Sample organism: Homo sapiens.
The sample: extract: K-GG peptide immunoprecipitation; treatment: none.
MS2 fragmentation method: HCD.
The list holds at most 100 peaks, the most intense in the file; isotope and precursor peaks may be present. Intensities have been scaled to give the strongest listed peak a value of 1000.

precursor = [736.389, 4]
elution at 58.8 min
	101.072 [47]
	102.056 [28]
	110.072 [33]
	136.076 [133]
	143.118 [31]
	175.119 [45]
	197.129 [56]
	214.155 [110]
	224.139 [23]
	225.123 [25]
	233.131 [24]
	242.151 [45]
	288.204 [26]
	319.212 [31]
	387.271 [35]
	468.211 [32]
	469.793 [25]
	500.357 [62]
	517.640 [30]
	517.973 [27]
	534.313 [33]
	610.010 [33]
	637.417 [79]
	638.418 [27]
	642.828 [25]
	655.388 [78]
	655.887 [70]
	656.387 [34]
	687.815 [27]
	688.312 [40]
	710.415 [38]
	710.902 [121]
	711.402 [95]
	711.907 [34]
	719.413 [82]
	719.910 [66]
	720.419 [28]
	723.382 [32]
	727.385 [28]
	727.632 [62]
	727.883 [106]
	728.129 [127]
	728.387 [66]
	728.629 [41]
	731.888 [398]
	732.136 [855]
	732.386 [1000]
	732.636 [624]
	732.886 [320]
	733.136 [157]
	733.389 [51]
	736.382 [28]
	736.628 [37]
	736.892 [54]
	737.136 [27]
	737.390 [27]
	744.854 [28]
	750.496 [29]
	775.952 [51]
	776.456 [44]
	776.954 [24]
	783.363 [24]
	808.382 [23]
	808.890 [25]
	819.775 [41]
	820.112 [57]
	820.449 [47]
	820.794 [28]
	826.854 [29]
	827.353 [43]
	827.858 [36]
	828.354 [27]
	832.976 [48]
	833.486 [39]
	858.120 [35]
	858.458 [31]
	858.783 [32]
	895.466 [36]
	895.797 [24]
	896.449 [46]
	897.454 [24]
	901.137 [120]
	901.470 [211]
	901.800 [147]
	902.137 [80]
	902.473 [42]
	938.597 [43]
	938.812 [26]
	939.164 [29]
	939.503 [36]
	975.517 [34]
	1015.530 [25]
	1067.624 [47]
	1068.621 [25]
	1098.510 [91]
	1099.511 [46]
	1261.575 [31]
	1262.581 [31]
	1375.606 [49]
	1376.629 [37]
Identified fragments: [(101.072, "a(1)"), (102.056, "E immonium"), (110.072, "H immonium"), (136.076, "Y immonium"), (214.155, "a(2)"), (224.139, "b(2)-18"), (225.123, "b(2)-17"), (242.151, "b(2)"), (288.204, "y(2)"), (468.211, "b(4)-18"), (500.357, "y(4)"), (517.640, "y(13)(3+)"), (517.973, "y(13)(3+) iso1"), (610.010, "y(15)(3+)"), (687.815, "b(12)-18(2+)"), (688.312, "b(12)-17(2+)"), (710.415, "y(12)-18(2+)"), (710.902, "y(12)-17(2+)"), (711.402, "y(12)-17(2+) iso1"), (711.907, "y(12)-17(2+) iso2"), (719.413, "y(12)(2+)"), (719.910, "y(12)(2+) iso1"), (731.888, "prec-18(4+)"), (732.136, "prec-17(4+)"), (732.386, "prec-17(4+) iso1"), (732.636, "prec-17(4+) iso2"), (732.886, "prec-17(4+) iso3"), (744.854, "b(13)-17(2+)"), (750.496, "y(6)"), (775.952, "y(13)(2+)"), (776.456, "y(13)(2+) iso1"), (776.954, "y(13)(2+) iso2"), (783.363, "b(7)-17"), (819.775, "y(21)(3+)"), (820.112, "y(21)(3+) iso1"), (820.449, "y(21)(3+) iso2"), (832.976, "y(14)(2+)"), (858.120, "y(22)(3+)"), (858.458, "y(22)(3+) iso1"), (895.466, "b(8)-18"), (896.449, "b(8)-17"), (897.454, "b(8)-17 iso1"), (901.137, "y(23)(3+)"), (901.470, "y(23)(3+) iso1"), (901.800, "y(23)(3+) iso2"), (902.137, "y(23)(3+) iso3"), (938.812, "y(24)(3+)"), (1015.530, "y(17)(2+)"), (1098.510, "b(10)-17"), (1099.511, "b(10)-17 iso1"), (1261.575, "b(11)-17"), (1262.581, "b(11)-17 iso1"), (1375.606, "b(12)-17")]
Rank 1: QLEDGRTLSDYNIQ[Deamidated]KESTLHLVLRL 0.85
PTMs: deamidation on Q14 | Elemental formula: C128H212N36O43 | Theoretical neutral mass: 2941.5509 Da | Bond coverage: 12 of 24